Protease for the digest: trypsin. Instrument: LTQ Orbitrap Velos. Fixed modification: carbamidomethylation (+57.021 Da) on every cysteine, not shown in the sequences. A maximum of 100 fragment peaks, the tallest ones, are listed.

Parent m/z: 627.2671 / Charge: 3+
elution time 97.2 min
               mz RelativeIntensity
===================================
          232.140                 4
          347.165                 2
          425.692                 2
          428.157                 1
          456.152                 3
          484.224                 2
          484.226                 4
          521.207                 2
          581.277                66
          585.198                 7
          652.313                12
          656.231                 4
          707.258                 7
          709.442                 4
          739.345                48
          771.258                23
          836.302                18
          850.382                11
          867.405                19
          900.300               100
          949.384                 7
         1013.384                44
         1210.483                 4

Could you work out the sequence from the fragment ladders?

The precursor sits at m/z 627.2671 with charge 3+, so the neutral mass is 1878.779 Da.

y ladder as read from the C-terminus, with water plus a proton (19.018) as the base:
y2 232.140: +213.122 = a gap that may be G + R, or N + V (this step gives no order)
y3 347.165: +115.025 = D
y4 484.226: +137.061 = H
y5 581.277: +97.051 = P
y6 652.313: +71.036 = A
y7 739.345: +87.032 = S
y8 867.405: +128.060 = Q
Delta (MH+ - last y): 1012.38 = a gap, left open

b fragments, read from the N-terminus, starting with one proton (1.007):
b? 456.152: +455.145 = a gap, left open
b? 585.198: +129.046 = E
b? 656.231: +71.033 = A
b? 771.258: +115.027 = D
b? 900.300: +129.042 = E
b? 1013.384: +113.084 = L/I

So far the sequence reads <455.145>EADELQSAPHD<213.122>, with masses in place of the unread parts. I and L are not distinguished.

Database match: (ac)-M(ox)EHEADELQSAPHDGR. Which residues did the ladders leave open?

455.145: (ac)-M(ox)EH, 455.147 by calculation
213.122: GR, 213.123 by calculation
Its calculated mass is 1878.780 Da, and the precursor gives 1878.779.

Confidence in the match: very strong, 98%
Peak annotations:
232.140,y2+
347.165,y3+
425.692,y8-NH3++
428.157,a3+
456.152,b3+
484.226,y4+
581.277,y5+
585.198,b4+
652.313,y6+
656.231,b5+
707.258,b6-CH4SO+
739.345,y7+
771.258,b6+
836.302,b7-CH4SO+
850.382,y8-NH3+
867.405,y8+
900.300,b7+
949.384,b8-CH4SO+
1013.384,b8+